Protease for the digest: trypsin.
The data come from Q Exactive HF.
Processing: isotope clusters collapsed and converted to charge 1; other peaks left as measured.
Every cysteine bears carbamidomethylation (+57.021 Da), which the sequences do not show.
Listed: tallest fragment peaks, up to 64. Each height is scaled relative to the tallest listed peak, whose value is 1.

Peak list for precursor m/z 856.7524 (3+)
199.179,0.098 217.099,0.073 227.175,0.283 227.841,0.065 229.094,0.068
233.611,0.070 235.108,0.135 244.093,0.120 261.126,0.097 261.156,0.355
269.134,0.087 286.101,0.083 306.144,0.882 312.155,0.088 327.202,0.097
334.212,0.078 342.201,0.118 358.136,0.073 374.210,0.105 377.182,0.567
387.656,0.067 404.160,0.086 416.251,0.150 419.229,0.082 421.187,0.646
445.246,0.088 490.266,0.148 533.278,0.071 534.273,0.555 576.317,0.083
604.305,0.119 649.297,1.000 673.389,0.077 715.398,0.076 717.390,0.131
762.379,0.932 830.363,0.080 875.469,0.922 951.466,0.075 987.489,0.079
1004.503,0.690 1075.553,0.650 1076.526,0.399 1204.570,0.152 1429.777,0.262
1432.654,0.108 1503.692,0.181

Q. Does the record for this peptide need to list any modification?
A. No.

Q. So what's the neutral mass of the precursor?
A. 2567.235 Da, i.e. (m/z − 1.00728) × 3.

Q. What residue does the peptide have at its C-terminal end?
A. Lysine [K].

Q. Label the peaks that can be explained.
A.
y2 261.156
y3 421.187
y4 534.273
y5 649.297
y6 762.379
y7 875.469
y8 1004.503
y9 1075.553
y10 1204.570
y12 1432.654
y13 1503.692
b3 306.144
b4 377.182
b5 490.266
b7 604.305
b8 717.390
y3-NH3 404.160
y8-NH3 987.489
a7 576.317
internal-LL-CO 199.179
internal-LL 227.175
internal-NN 229.094
internal-AY 235.108
internal-NE 244.093
internal-LLD 342.201
internal-NNE 358.136
internal-AYAL 419.229

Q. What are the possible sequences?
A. AAYALGGLGSGFANNEAELLDLCNK
Confidence: 0.99